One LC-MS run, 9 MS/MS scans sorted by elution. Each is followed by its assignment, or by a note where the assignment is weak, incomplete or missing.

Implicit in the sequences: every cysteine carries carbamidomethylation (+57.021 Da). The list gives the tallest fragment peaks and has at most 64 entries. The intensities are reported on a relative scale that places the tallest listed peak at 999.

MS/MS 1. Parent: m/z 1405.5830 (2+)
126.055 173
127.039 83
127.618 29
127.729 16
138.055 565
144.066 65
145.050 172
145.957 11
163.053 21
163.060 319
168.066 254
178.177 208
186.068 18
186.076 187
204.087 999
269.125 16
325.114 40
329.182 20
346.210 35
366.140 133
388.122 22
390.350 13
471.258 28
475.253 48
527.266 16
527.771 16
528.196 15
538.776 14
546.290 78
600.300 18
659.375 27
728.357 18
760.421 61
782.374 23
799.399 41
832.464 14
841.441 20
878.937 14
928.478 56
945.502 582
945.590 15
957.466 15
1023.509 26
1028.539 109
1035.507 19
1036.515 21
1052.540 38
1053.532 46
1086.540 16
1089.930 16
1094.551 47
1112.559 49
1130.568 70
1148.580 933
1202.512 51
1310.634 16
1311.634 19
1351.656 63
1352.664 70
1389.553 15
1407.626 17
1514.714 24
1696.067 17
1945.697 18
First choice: NATLAEQAK, glycosylated (about 1865 Da of glycan, composition uncertain)
Estimated probability: 90%
Neutral mass: 2809.151 Da
Ion assignments: 138.055 (HexNAc fragment) | 144.066 (HexNAc fragment) | 168.066 (HexNAc-2H2O) | 186.076 (HexNAc-H2O) | 204.087 (HexNAc) | 269.125 (b3-H2O) | 329.182 (y3-NH3) | 346.210 (y3) | 366.140 (HexHexNAc) | 471.258 (b5) | 475.253 (y4) | 528.196 (Hex2HexNAc) | 546.290 (y5) | 600.300 (b6) | 659.375 (y6) | 728.357 (b7) | 760.421 (y7) | 782.374 (b8-NH3) | 799.399 (b8) | 945.502 (Y0) | 1148.580 (Y1) | 1351.656 (Y2) | 1352.664 (Y2 M+1)

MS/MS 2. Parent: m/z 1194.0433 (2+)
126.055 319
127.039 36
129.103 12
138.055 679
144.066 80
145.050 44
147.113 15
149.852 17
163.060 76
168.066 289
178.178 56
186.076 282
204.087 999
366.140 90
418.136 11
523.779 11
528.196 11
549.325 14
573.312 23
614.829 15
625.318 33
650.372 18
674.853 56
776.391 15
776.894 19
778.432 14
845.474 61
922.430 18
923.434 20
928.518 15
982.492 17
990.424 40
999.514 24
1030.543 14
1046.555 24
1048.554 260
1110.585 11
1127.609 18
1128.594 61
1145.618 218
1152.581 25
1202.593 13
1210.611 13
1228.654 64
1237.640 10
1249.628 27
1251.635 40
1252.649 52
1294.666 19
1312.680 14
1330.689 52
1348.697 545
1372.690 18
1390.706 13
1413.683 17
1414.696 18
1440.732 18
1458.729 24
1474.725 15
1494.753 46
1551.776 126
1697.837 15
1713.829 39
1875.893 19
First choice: VPGN[Glycan:HexNAc3Hex3Fuc1]QTSTTLK
Estimated probability: 90%
Modified residues: an N-glycan of composition HexNAc3Hex3Fuc1 on N4; Chemical formula: C96H163N17O52; Monoisotopic mass: 2386.0633 Da; Precursor error: +3.7 ppm; Neutral mass: 2386.072 Da
Ion assignments: 129.103 (y1-H2O) | 138.055 (HexNAc fragment) | 144.066 (HexNAc fragment) | 147.113 (y1) | 168.066 (HexNAc-2H2O) | 186.076 (HexNAc-H2O) | 204.087 (HexNAc) | 366.140 (HexHexNAc) | 523.779 (y10++) | 528.196 (Hex2HexNAc) | 549.325 (y5) | 573.312 (Y0++) | 650.372 (y6) | 674.853 (Y1++) | 776.391 (Y2++) | 776.894 (Y2++ M+1) | 778.432 (y7) | 982.492 (b10-NH3) | 999.514 (b10) | 1046.555 (y10) | 1145.618 (Y0) | 1348.697 (Y1) | 1494.753 (Y1+Fuc) | 1551.776 (Y2) | 1697.837 (Y2+Fuc) | 1713.829 (Y3) | 1875.893 (Y4)

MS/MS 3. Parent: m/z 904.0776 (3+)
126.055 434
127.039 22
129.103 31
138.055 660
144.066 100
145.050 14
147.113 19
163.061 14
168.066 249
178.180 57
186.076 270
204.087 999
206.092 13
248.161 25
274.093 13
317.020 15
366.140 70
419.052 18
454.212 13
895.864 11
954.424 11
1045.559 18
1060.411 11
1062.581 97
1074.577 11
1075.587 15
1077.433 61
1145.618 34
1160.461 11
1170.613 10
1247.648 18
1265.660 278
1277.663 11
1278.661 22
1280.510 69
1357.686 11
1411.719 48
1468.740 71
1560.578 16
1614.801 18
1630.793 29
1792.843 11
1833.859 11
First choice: no confident match
Neutral mass: 2709.211 Da

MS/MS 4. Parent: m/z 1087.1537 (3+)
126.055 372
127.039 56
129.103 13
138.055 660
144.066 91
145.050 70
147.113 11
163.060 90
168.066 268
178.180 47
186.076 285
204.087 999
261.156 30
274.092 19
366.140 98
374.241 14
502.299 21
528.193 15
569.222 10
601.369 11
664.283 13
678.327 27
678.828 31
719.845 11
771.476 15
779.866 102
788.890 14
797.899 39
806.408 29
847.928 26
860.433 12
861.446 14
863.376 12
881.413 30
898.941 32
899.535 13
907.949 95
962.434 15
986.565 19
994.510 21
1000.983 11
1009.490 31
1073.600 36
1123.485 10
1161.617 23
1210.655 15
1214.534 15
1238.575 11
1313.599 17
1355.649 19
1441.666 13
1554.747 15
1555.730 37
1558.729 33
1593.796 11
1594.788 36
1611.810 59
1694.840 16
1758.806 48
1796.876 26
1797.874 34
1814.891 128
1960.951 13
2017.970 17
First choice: EASNHSSGAGLVQINK carrying about 1648 Da of N-glycan of unsettled composition
Estimated probability: 90%
Neutral mass: 3258.439 Da
Ion assignments: 129.103 (y1-H2O) | 138.055 (HexNAc fragment) | 144.066 (HexNAc fragment) | 147.113 (y1) | 168.066 (HexNAc-2H2O) | 186.076 (HexNAc-H2O) | 204.087 (HexNAc) | 261.156 (y2) | 366.140 (HexHexNAc) | 374.241 (y3) | 502.299 (y4) | 528.193 (Hex2HexNAc) | 601.369 (y5) | 771.476 (y7) | 806.408 (Y0++) | 899.535 (y9) | 907.949 (Y1++) | 986.565 (y10) | 1009.490 (Y2++) | 1073.600 (y11) | 1210.655 (y12) | 1238.575 (b13) | 1611.810 (Y0) | 1814.891 (Y1) | 1960.951 (Y1+Fuc) | 2017.970 (Y2)

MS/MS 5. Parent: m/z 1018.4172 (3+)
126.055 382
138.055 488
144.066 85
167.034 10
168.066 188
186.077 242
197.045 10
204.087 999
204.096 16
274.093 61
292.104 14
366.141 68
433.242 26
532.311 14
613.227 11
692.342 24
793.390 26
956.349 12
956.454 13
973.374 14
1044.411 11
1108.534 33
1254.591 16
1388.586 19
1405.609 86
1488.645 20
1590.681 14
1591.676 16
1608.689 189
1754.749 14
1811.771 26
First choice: DYGNYTCVATNK plus an N-glycan near 1648 Da; its composition is open
Estimated probability: 90%
Neutral mass: 3052.230 Da
Ion assignments: 138.055 (HexNAc fragment) | 144.066 (HexNAc fragment) | 168.066 (HexNAc-2H2O) | 186.077 (HexNAc-H2O) | 204.087 (HexNAc) | 366.141 (HexHexNAc) | 433.242 (y4) | 532.311 (y5) | 613.227 (b5) | 692.342 (y6) | 793.390 (y7) | 956.349 (b8-NH3) | 956.454 (y8) | 973.374 (b8) | 1044.411 (b9) | 1405.609 (Y0) | 1608.689 (Y1) | 1754.749 (Y1+Fuc) | 1811.771 (Y2)

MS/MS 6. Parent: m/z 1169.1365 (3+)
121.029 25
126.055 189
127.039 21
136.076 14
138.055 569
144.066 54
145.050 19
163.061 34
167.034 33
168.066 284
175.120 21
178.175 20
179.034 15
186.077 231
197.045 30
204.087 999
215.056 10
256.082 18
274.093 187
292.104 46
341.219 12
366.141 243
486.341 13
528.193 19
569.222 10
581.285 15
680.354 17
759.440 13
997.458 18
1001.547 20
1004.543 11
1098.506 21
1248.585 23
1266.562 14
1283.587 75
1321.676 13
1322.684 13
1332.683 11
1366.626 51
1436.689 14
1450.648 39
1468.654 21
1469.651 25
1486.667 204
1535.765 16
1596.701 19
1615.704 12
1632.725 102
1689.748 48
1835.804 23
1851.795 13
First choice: N[Glycan:HexNAc4Hex6Fuc1NeuAc1]ATGMEVGWYR
Estimated probability: 90%
Modified residues: an N-glycan of composition HexNAc4Hex6Fuc1NeuAc1 on N1; Chemical formula: C141H221N21O79S; Monoisotopic mass: 3504.3642 Da; Precursor error: +6.7 ppm; Neutral mass: 3504.388 Da
Ion assignments: 136.076 (Y immonium) | 138.055 (HexNAc fragment) | 144.066 (HexNAc fragment) | 168.066 (HexNAc-2H2O) | 175.120 (y1) | 186.077 (HexNAc-H2O) | 204.087 (HexNAc) | 274.093 (NeuAc-H2O) | 292.104 (NeuAc) | 366.141 (HexHexNAc) | 528.193 (Hex2HexNAc) | 581.285 (y4) | 680.354 (y5) | 997.458 (y8) | 1098.506 (y9) | 1283.587 (Y0) | 1486.667 (Y1) | 1632.725 (Y1+Fuc) | 1689.748 (Y2) | 1835.804 (Y2+Fuc) | 1851.795 (Y3)

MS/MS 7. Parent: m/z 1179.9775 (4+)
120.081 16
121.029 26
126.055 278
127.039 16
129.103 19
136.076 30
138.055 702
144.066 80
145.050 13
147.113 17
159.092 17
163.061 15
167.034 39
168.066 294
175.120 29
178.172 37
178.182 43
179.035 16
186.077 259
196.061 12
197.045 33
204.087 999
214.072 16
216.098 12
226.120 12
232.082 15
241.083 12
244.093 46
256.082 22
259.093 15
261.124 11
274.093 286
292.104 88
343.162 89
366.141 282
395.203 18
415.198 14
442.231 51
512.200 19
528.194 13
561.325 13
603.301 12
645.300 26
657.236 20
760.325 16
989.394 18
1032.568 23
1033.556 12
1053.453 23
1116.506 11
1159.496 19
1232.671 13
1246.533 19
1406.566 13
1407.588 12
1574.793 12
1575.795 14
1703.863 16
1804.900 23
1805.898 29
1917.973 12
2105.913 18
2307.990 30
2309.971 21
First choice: no reliable match
Neutral mass: 4715.881 Da

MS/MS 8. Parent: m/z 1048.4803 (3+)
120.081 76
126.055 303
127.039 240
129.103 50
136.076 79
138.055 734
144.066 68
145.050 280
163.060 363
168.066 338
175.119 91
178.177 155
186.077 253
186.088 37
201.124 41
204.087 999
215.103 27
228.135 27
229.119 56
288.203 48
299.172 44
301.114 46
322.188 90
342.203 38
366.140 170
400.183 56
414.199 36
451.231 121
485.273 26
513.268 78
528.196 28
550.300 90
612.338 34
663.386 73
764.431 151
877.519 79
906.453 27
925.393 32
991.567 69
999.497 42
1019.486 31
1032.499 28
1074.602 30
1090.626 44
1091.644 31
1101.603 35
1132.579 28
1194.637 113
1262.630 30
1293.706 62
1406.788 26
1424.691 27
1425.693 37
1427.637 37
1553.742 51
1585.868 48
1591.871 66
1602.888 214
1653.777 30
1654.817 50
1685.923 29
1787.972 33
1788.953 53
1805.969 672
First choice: VDGQLVN[Glycan:HexNAc2Hex7]LTLVEFR
Estimated probability: 90%
Modified residues: an N-glycan of composition HexNAc2Hex7 on N7; Chemical formula: C130H215N21O67; Monoisotopic mass: 3142.4062 Da; Precursor error: +4.1 ppm; Organism: Mus musculus; Neutral mass: 3142.419 Da
Ion assignments: 120.081 (F immonium) | 138.055 (HexNAc fragment) | 144.066 (HexNAc fragment) | 168.066 (HexNAc-2H2O) | 175.119 (y1) | 186.077 (HexNAc-H2O) | 186.088 (internal GQ) | 201.124 (internal VE-CO) | 204.087 (HexNAc) | 215.103 (b2) | 228.135 (internal NL) | 229.119 (internal VE) | 299.172 (internal GQL) | 301.114 (internal DGQ) | 322.188 (y2) | 342.203 (internal LVE) | 366.140 (HexHexNAc) | 400.183 (b4) | 414.199 (internal DGQL) | 451.231 (y3) | 485.273 (a5) | 513.268 (b5) | 528.196 (Hex2HexNAc) | 550.300 (y4) | 612.338 (b6) | 663.386 (y5) | 764.431 (y6) | 877.519 (y7) | 991.567 (y8) | 1090.626 (y9) | 1602.888 (Y0) | 1805.969 (Y1)

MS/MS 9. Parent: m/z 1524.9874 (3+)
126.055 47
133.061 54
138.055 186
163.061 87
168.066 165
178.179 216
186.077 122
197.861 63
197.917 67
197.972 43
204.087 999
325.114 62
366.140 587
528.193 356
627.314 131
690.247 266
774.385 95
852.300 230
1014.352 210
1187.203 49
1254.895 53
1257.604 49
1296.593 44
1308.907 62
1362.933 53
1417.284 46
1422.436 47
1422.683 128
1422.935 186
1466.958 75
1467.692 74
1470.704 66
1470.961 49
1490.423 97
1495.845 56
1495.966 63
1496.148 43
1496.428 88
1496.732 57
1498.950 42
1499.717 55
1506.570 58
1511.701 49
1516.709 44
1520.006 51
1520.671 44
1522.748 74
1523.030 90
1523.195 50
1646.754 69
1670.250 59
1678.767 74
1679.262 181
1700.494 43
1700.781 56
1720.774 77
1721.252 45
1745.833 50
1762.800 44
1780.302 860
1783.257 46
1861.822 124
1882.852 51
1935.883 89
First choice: no reliable match
Neutral mass: 4571.940 Da

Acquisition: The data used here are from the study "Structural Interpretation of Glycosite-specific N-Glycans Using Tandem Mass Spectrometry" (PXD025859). Digestion was done with trypsin. The peptide ions were fragmented by HCD; the mass spectrometer was Orbitrap Fusion Lumos.